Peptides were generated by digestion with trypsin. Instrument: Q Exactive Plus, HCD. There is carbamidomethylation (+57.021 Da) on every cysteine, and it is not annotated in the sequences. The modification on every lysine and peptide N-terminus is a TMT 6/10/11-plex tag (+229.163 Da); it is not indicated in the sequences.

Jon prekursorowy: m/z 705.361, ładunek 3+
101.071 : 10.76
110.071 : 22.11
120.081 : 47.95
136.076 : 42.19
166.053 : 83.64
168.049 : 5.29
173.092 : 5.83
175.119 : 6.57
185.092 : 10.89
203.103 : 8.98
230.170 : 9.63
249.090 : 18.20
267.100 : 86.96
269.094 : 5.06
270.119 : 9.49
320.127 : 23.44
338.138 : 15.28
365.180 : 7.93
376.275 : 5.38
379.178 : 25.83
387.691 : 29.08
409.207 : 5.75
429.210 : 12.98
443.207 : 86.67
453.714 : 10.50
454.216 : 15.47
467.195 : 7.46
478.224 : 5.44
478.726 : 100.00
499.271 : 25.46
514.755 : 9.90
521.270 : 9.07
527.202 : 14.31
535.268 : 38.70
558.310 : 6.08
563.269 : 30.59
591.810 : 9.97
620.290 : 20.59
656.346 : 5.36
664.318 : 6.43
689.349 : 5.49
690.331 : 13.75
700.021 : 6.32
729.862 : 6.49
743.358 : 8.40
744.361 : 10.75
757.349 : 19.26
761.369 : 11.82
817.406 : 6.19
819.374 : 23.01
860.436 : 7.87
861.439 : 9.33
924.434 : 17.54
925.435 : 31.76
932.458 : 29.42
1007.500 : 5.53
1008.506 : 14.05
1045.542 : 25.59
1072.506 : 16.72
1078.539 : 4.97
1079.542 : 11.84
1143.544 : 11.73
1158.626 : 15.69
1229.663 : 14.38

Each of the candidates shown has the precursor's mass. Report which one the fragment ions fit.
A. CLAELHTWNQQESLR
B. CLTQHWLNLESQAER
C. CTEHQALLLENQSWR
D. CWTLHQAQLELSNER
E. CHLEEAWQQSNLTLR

Best fit: C

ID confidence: secure
Annotation: Imm-Q at 101.071 | Imm-H at 110.071 | y1 at 175.119 | cleaved tag at 230.170 | b4(2+) at 379.178 | b5(2+) at 443.207 | b6(2+) at 478.726 | b7(2+) at 535.268 | b8(2+) at 591.810 | b3 at 620.290 | y5 at 690.331 | b4 at 757.349 | y6 at 819.374 | y7 at 932.458 | y8 at 1045.542 | y9 at 1158.626 | y10 at 1229.663